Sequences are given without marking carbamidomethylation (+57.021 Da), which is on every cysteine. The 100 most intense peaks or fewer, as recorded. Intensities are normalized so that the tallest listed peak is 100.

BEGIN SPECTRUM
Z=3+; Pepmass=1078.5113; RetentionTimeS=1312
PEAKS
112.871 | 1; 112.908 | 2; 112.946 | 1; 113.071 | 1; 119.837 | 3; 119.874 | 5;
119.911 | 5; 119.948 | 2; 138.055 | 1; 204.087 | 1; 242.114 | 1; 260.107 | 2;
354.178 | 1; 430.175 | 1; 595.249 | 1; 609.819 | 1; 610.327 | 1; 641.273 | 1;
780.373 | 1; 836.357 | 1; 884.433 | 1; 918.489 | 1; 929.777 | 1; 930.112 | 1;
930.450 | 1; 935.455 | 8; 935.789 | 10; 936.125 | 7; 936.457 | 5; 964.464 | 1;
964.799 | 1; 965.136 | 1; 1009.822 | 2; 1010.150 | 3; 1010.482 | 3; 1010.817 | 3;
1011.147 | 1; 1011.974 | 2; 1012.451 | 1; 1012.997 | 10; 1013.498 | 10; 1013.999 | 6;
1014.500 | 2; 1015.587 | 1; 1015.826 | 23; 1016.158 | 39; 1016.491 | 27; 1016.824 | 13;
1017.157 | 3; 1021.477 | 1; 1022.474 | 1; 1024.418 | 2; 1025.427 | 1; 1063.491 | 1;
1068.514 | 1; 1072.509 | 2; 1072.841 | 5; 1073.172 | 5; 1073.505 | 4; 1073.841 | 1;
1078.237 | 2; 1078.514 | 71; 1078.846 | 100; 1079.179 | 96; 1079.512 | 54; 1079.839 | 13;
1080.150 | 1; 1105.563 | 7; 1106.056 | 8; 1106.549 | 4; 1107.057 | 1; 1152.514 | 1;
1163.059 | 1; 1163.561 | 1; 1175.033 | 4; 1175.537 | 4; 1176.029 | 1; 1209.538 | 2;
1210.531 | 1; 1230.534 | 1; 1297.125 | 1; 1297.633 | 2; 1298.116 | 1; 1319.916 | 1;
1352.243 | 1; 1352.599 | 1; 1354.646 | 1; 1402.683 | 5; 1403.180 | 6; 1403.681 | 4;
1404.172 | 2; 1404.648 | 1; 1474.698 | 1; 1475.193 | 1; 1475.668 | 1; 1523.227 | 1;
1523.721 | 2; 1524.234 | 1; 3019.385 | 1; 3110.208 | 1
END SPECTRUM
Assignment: GMPGSPGGPGNDGKPGPPGSQGESGRPGPPGPSGPR (0.90)
Modified residues: none | Elemental formula: C134H209N45O47S | Calculated monoisotopic mass: 3232.5068 Da | Error: +1.6 ppm | Intensity explained: 82% | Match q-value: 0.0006 | Source protein: Collagen alpha-1(III) chain (Col3a1, P08121) | Protein positions: 536-571 | Protein's organism: Mus musculus | Order not shown by the fragments: G1-M2, G4-S5, P6-G8, P9-N11, G13-K14, G16-E23, S24-R26, P27-R36
Ion assignments:
y10 918.489
y13^2 609.819
y21^2 964.464
y22^2 1012.997
y24^2 1105.563
y25^2 1163.059
y28^2 1297.125
y31^2 1402.683
y33^2 1474.698
y34^2 1523.227
y34^3 1015.826
b5 430.175
b8 641.273
b12 1024.418
b14 1209.538
y23-NH3^2 1068.514
b31-NH3^2 1352.599
precursor-H2O^3 1072.509
precursor^3 1078.514
internal PGS 242.114
y13^2 M+1 610.327
y22^2 M+1 1013.498
y22^2 M+2 1013.999
y22^2 M+3 1014.500
y34^3 M+1 1016.158
y34^3 M+2 1016.491
y34^3 M+3 1016.824
b12 M+1 1025.427
precursor-H2O^3 M+1 1072.841
precursor-H2O^3 M+2 1073.172
precursor-H2O^3 M+3 1073.505
precursor^3 M+1 1078.846
precursor^3 M+2 1079.179
precursor^3 M+3 1079.512
y24^2 M+1 1106.056
y24^2 M+2 1106.549
y24^2 M+3 1107.057
y25^2 M+1 1163.561
b14 M+1 1210.531
y28^2 M+1 1297.633
y31^2 M+1 1403.180
y31^2 M+2 1403.681
y31^2 M+3 1404.172
y33^2 M+1 1475.193
y34^2 M+1 1523.721
y34^2 M+2 1524.234

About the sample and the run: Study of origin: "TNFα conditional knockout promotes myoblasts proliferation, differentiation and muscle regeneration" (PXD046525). The sample material stems from Mus musculus. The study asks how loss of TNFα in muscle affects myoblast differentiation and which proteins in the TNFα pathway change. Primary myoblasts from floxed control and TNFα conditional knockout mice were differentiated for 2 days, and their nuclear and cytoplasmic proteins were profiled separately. Nuclear/cytoplasmic protein kit extraction, sonication, acetone precipitation, trypsin digestion, DTT/IAA; nanoLC (EASY-nLC 1200, 25 cm C18, 90 min gradient) on Orbitrap Exploris 480 with FAIMS (-45/-65 V), DDA top-25 HCD. Recorded for this sample: material: primary myoblasts; genotype: floxed control (Tnf flox); time: 2 days differentiation; extract: nuclear protein fraction. Enzyme used for proteolysis: trypsin. The fragmentation method was HCD, and the measurements were made on Orbitrap Exploris 480.